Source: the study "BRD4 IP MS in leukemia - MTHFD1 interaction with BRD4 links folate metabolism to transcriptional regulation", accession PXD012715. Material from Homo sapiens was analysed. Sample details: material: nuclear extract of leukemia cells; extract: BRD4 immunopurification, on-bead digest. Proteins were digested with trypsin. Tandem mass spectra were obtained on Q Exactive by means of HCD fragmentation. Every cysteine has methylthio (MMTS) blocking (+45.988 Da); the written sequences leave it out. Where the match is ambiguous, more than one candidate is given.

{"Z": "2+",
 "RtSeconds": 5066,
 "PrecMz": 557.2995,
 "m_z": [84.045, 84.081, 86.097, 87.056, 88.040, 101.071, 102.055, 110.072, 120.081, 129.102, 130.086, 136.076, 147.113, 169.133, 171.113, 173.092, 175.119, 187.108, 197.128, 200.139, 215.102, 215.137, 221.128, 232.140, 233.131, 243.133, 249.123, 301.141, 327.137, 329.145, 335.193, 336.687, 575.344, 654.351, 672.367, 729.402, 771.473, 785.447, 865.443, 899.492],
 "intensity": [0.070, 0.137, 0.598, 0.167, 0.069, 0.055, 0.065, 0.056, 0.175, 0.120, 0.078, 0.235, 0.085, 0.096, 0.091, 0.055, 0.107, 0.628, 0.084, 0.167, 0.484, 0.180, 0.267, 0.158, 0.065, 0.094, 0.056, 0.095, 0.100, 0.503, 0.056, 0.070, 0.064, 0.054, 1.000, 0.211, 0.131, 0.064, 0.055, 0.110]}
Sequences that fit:
- DVNIPTLEGR	near certain
Modifications: none
Theoretical neutral mass: 1112.5826 Da
Precursor mass error: +1.7 ppm
Matched intensity: 65%
Observed mass: 1112.584 Da
Residues the ladder does not order: D1-V2, P5-E8
Identified fragments: y6 (672.367); a2 (187.108); imm L/I (86.097); b3 (329.145); b2 (215.102); internal TL (215.137); imm N (87.056); y2 (232.140); y8 (899.492); y1 (175.119); internal LE (243.133); internal TL-18 (197.128); imm E-18 (84.045); y6^2+ (336.687); a1 (88.040); imm E (102.055); y7 (785.447); y6-18 (654.351)